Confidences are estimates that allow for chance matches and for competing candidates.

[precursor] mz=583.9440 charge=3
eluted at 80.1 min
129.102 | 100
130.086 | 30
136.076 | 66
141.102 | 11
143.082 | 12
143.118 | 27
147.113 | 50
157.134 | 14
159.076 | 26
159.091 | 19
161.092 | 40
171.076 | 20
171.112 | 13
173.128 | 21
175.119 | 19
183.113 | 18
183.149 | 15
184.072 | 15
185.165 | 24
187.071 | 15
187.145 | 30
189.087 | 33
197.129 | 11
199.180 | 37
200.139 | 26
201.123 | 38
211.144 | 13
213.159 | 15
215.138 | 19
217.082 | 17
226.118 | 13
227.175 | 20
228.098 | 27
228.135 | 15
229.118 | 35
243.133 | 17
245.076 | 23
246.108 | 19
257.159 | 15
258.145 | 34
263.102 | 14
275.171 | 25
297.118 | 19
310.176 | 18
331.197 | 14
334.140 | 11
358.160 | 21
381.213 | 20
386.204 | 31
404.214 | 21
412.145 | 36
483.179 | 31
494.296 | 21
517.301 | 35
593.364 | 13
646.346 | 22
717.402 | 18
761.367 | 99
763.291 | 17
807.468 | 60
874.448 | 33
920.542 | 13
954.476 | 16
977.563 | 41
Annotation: 147.113 y1+ +K, 275.171 y2+ +Q, 404.214 y3+ +E, 517.301 y4+ +L, 646.346 y5+ +E, 761.367 y6+ +D, 874.448 y7+ +L, 187.071 b2+ +EG, 763.291 b7+, 129.102 y1-H2O+, 130.086 y1-NH3+, 257.159 y2-H2O+, 258.145 y2-NH3+, 386.204 y3-H2O+, 297.118 b3-H2O+, 412.145 b4-H2O+, 483.179 b5-H2O+, 159.076 a2+, 334.140 internal DAF, 358.160 internal LDE
Shortlist:
- EGQDAFDLLDELEQK, 99%
Modified residues: none; Calculated monoisotopic mass: 1748.8105 Da; Intensity explained: 40%; Bonds covered: 9 of 14

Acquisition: The origin of the sample is Maribacter sp. MAR_2009_72. Recorded for this sample: strain: MAR_2009_72 (DSM 29384); material: cells; medium: HaHa_100V with 0.3 g/L casamino acids; treatment: galactose; dose: 2 g/L; time: harvest at OD600 0.25. For digestion, trypsin was used. Spectra were acquired by HCD fragmentation; the instrument was Q Exactive HF.